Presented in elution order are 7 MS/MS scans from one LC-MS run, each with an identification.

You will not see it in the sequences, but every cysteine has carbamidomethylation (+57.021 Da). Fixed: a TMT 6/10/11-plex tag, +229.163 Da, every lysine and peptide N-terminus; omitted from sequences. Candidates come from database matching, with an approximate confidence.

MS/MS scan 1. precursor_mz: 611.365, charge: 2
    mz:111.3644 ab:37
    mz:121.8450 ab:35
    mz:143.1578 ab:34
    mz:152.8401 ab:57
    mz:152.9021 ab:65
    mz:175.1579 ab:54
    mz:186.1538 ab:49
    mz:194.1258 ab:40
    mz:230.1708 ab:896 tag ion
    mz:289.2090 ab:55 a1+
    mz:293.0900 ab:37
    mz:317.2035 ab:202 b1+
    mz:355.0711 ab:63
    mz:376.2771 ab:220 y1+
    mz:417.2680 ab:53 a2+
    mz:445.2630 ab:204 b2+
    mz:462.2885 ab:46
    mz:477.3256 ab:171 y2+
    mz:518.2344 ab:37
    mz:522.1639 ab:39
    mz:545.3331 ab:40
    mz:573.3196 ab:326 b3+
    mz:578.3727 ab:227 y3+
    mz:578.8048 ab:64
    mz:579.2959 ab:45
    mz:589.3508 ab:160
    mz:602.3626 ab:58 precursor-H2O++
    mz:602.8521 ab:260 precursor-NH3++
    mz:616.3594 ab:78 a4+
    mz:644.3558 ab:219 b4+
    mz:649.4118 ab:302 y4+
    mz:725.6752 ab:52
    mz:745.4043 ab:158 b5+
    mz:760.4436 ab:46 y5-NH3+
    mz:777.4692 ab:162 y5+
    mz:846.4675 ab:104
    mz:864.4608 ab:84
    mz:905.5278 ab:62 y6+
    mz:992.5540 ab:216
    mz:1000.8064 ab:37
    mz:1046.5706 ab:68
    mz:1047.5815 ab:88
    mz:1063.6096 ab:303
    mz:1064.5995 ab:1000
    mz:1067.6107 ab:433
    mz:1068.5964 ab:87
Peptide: SQQATTK, 99%
Chemical formula: C46[13C]8H94N12[15N]2O17
Protein match: Tenascin (TNC, P24821)
Location: 943-949
Order not shown by the fragments: none

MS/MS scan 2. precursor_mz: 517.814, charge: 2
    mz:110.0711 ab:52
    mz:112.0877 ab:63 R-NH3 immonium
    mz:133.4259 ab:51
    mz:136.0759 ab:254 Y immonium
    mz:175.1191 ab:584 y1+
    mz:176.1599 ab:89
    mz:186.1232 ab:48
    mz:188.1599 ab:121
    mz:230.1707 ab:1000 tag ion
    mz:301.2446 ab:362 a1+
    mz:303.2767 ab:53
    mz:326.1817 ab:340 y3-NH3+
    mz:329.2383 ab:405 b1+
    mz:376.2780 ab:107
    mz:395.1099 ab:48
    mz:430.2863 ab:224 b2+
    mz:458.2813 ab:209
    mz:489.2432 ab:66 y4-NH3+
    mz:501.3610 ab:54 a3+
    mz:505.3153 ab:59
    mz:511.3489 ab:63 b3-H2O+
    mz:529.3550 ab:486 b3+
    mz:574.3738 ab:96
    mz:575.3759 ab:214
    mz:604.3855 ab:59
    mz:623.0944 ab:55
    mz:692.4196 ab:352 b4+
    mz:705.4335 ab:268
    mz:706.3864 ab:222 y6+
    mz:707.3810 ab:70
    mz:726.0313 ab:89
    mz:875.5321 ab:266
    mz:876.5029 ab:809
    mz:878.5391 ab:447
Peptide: VTVYPAR, 95%
Chemical formula: C45[13C]4H80N11[15N]O12
Protein match: HLA class II histocompatibility antigen, DR beta 5 chain (HLA-DRB5, Q30154)
Location: 128-134
Order not shown by the fragments: P5-A6

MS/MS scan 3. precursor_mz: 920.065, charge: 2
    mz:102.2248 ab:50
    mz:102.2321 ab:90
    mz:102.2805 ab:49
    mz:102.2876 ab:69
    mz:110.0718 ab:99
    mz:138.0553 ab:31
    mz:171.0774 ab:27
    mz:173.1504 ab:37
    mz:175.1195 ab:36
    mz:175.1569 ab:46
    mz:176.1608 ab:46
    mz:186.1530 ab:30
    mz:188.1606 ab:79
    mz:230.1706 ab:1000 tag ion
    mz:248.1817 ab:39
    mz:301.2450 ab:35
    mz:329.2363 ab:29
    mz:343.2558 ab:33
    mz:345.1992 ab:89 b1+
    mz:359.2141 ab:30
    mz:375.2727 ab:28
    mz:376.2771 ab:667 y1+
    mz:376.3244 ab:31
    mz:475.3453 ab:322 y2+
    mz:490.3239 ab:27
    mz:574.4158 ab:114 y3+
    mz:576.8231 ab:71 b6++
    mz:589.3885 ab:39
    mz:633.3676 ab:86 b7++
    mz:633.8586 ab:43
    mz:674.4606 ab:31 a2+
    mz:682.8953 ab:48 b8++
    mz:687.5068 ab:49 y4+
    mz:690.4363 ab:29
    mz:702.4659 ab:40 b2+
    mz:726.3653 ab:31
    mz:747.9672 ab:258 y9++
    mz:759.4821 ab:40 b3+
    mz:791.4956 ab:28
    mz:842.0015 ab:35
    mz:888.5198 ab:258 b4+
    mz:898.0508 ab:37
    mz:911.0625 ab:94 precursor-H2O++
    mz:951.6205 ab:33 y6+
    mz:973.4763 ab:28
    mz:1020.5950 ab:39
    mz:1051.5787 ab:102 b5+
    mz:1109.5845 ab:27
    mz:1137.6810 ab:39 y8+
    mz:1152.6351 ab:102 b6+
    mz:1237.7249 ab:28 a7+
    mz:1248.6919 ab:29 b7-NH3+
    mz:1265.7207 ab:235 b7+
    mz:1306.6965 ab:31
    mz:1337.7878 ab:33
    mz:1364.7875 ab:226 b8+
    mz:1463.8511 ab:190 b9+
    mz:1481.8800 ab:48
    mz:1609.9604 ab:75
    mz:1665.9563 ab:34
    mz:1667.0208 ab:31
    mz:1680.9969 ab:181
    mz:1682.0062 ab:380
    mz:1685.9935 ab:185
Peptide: DKGEYTLVVK, 99%
Chemical formula: C76[13C]12H146N15[15N]3O23
Protein match: Filamin-A (FLNA, P21333)
Location: 2622-2631
Order not shown by the fragments: none

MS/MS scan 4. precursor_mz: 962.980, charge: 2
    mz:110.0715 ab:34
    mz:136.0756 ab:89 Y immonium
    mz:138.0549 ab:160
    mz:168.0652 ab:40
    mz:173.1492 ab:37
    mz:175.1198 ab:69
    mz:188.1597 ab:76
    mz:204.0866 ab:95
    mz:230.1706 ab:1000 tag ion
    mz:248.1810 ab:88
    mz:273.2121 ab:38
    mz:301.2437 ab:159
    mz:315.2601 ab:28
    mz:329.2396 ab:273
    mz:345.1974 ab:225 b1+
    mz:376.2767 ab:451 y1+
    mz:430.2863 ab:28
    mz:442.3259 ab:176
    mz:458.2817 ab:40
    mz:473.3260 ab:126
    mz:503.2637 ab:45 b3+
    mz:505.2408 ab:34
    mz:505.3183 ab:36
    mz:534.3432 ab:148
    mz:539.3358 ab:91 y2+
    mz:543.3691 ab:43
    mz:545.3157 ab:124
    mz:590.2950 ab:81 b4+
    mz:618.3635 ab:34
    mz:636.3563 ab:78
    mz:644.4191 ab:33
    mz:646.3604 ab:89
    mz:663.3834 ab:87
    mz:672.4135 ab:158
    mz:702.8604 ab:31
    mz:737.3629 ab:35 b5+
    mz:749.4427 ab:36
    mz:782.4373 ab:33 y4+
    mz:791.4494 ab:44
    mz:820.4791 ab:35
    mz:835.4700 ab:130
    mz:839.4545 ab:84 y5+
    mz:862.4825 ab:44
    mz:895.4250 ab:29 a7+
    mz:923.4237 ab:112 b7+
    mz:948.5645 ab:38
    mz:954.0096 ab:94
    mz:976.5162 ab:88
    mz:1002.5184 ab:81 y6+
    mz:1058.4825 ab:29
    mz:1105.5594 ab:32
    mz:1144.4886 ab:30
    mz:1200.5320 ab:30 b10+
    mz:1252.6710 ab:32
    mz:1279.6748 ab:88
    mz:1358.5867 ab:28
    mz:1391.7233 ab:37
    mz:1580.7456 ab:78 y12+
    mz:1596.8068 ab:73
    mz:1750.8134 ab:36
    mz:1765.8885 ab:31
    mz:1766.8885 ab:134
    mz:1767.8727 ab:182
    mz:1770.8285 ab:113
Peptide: DGTSFGEYGGWYK, 99%
Chemical formula: C84[13C]8H127N17[15N]2O26
Protein match: Kinesin light chain 1 (KLC1, Q07866)
Location: 442-454
Order not shown by the fragments: G2-T3, G6-E7

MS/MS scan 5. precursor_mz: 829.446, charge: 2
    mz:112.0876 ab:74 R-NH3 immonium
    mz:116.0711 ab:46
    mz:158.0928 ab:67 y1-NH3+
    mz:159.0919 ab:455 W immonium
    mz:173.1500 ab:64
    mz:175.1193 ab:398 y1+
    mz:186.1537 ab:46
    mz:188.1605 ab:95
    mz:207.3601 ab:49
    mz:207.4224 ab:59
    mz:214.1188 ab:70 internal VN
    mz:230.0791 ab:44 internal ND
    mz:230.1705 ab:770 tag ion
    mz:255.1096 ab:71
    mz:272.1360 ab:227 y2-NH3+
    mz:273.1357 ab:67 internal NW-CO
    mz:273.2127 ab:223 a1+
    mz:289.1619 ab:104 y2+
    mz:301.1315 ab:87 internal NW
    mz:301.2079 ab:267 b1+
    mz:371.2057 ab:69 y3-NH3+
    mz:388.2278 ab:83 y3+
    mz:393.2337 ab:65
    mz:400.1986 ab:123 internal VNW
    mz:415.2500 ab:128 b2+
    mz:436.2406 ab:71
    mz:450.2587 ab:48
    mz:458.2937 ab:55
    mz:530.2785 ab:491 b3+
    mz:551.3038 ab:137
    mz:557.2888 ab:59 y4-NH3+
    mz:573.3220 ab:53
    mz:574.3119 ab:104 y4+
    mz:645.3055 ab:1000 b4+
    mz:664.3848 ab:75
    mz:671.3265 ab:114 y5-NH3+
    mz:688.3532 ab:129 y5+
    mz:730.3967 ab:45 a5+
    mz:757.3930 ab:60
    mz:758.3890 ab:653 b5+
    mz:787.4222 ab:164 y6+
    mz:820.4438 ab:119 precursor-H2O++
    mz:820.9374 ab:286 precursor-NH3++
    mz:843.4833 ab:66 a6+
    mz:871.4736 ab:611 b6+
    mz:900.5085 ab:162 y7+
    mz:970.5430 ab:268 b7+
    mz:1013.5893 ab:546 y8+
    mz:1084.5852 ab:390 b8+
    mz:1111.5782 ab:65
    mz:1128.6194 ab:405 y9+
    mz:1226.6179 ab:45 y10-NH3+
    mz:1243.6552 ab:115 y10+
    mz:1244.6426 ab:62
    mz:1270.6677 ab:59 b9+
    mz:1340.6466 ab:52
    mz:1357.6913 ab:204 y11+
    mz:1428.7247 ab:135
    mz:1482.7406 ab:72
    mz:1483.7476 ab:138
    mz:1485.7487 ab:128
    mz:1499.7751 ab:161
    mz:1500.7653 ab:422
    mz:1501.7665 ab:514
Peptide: ANDDIIVNWVNR, 99%
Chemical formula: C70[13C]4H117N20[15N]O22
Protein match: Plastin-3 (PLS3, P13797)
Location: 519-530
Order not shown by the fragments: none

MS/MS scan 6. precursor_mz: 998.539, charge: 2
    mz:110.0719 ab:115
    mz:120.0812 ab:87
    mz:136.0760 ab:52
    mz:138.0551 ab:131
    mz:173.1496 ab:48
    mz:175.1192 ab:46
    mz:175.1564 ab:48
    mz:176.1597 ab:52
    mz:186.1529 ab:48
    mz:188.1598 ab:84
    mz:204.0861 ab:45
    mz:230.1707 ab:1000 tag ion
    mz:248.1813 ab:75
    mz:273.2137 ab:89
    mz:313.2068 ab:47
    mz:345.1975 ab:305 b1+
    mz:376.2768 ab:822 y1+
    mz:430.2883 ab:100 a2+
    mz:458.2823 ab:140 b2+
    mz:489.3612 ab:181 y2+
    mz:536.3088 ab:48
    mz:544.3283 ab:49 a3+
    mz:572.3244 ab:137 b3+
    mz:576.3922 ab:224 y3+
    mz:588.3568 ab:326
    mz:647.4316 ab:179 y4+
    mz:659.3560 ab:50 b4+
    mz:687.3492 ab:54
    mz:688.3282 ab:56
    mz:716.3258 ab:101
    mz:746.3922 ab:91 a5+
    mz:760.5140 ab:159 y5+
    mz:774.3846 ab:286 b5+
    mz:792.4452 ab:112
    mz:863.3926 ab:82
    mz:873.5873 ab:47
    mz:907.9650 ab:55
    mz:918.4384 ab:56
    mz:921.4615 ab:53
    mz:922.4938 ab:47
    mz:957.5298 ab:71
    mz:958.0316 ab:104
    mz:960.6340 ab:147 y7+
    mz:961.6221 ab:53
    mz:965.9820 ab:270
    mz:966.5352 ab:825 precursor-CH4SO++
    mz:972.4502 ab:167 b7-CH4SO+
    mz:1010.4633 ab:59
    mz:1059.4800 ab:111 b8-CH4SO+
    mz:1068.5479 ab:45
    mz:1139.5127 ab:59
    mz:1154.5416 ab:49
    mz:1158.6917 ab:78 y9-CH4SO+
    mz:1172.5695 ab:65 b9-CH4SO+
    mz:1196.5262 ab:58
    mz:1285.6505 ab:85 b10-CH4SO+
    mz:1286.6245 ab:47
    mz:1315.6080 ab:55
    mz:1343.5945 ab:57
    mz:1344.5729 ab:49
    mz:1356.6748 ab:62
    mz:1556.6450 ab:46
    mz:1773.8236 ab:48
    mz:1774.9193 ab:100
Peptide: DLNSDM[Oxidation]DSILASLK, 99%
Chemical formula: C79[13C]8H148N18[15N]2O30S
Protein match: Trifunctional enzyme subunit alpha, mitochondrial (HADHA, P40939)
Location: 647-660
Order not shown by the fragments: M6-D7, S8-I9

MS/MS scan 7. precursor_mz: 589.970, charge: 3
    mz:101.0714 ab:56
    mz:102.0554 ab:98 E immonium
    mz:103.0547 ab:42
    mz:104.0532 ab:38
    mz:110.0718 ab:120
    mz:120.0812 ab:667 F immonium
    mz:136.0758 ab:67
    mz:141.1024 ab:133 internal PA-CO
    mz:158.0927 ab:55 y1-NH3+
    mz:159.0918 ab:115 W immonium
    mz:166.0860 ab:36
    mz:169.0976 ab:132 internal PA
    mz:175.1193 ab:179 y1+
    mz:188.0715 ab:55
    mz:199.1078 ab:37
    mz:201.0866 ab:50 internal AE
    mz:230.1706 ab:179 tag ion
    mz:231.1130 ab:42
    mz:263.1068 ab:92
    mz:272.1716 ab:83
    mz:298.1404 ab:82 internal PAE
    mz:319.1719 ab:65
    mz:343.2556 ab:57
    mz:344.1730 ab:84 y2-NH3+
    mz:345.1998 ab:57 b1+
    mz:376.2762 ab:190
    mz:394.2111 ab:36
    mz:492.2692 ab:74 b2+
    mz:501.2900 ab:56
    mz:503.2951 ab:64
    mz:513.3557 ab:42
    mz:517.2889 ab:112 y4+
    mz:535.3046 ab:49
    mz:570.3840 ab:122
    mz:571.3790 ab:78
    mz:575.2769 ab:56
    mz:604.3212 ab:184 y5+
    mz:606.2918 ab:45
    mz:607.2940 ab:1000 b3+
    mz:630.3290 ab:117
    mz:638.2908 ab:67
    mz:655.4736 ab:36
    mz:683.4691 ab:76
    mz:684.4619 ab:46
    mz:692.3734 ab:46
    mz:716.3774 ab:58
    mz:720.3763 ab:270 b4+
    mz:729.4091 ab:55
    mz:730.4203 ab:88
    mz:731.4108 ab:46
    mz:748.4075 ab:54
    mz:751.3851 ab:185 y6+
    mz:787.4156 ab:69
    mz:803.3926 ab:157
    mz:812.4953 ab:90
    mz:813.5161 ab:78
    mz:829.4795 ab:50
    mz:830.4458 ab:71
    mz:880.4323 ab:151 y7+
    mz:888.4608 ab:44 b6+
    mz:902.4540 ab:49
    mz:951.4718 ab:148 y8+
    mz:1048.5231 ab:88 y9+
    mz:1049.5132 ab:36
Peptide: DFDIPAEFSGVWR, 99%
Chemical formula: C80[13C]4H119N18[15N]O23
Protein match: Chloride intracellular channel protein 2 (CLIC2, O15247)
Location: 202-214
Order not shown by the fragments: G10-W12

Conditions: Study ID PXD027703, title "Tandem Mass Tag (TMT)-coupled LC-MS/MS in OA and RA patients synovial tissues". Species sampled: Homo sapiens. Experimental condition: run type: fraction series; material: synovial tissue; mixed groups: rheumatoid arthritis pools and osteoarthritis pools; extract: high pH reversed-phase peptide fraction. The peptides come from proteins digested with trypsin. The instrument was Q Exactive, and the fragmentation method was HCD.